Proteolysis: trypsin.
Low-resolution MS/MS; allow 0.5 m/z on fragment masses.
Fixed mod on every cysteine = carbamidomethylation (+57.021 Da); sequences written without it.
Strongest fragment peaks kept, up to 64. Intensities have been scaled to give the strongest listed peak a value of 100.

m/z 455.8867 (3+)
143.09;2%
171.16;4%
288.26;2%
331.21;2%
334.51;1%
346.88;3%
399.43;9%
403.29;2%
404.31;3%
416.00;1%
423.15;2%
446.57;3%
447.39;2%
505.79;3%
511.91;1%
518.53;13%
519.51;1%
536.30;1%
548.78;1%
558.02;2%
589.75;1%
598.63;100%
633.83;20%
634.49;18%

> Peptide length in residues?
Length: 11 residues.

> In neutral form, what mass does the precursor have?
By the relation M = (m/z − 1.00728) × 3, M is 1364.638 Da.

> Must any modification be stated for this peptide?
No.

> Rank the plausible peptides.
VACDIDRPYTR, 0.99

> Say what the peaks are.
598.63 -> y9^2+; 633.83 -> y10^2+; 518.53 -> y8^2+; 399.43 -> y9^3+; 171.16 -> b2; 346.88 -> y5^2+; 404.31 -> y6^2+; 143.09 -> a2